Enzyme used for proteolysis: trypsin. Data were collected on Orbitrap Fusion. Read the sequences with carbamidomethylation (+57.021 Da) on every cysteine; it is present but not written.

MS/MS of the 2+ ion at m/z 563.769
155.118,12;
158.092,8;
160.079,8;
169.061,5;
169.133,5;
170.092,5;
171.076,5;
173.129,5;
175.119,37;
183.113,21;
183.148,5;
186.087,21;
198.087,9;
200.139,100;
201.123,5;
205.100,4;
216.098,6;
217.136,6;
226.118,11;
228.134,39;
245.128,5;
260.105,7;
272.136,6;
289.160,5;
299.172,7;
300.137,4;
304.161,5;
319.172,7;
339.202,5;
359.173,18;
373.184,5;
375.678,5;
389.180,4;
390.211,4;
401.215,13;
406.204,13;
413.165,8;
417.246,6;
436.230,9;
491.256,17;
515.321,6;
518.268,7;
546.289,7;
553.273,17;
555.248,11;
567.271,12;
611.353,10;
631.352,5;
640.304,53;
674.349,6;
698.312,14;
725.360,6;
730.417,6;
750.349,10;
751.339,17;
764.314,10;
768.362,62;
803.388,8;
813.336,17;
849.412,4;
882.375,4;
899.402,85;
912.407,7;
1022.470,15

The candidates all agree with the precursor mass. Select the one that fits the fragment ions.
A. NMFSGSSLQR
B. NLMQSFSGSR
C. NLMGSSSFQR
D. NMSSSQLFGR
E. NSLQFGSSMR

The answer is B. Per candidate, the matched b and y ions number 1 for A, 9 for B, 5 for C, 1 for D and 1 for E.

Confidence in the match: very high, 99%
Assignments:
158.092 y1-NH3
175.119 y1
200.139 a2
228.134 b2
260.105 MQ internal
319.172 y3
359.173 b3
375.678 y7-H2O++
389.180 y4-NH3
406.204 y4
553.273 y5
640.304 y6
750.349 y7-H2O
751.339 y7-NH3
768.362 y7
882.375 y8-NH3
899.402 y8
Probable co-eluting peptide: QSVDMMFNR (2+), giving b2 216.098, y2 289.160, y3 436.230, y4 567.271, y5 698.312, y6 813.336, y7 912.407